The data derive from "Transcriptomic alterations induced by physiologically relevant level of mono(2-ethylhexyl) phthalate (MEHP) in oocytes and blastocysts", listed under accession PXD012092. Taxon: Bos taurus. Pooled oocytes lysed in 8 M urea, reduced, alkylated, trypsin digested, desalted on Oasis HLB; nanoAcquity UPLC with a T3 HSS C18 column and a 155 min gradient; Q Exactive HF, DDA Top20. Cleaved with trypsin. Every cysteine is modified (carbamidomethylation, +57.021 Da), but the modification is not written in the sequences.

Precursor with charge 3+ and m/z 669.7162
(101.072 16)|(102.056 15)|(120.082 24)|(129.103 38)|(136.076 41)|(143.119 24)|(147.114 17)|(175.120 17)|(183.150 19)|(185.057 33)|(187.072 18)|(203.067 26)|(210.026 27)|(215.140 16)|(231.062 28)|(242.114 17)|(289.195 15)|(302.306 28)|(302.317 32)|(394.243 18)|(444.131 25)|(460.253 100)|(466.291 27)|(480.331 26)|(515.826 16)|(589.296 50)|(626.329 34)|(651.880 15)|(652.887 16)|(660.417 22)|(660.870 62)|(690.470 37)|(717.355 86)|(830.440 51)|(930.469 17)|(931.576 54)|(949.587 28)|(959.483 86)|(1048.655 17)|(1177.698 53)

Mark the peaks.
- y(1) +R, 175.120
- y(4) +PST, 460.253
- y(5) +E, 589.296
- y(6) +Q, 717.355
- y(7) +I, 830.440
- y(8) +E, 959.483
- b(4), 480.331
- b(5)(2+) +P, 289.195
- b(6) +I, 690.470
- b(9) +TAS, 949.587
- b(10) +V, 1048.655
- b(11) +E, 1177.698
- b(9)-H2O, 931.576
- b(9)-H2O(2+), 466.291
- b(10)-H2O(2+), 515.826
- int IT, 215.140
- Q immonium, 101.072
- E immonium, 102.056

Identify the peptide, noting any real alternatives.
LRPIPITASVEIQEPSTR (99%)

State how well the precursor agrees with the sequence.
That is an error of +5.3 ppm, since the calculated m/z is 669.7126.

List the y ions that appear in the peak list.
y1, y4, y5, y6, y7 and y8.

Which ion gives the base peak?
That's y(4) at m/z 460.253, in other words the last 4 residues (PSTR), charge 1+.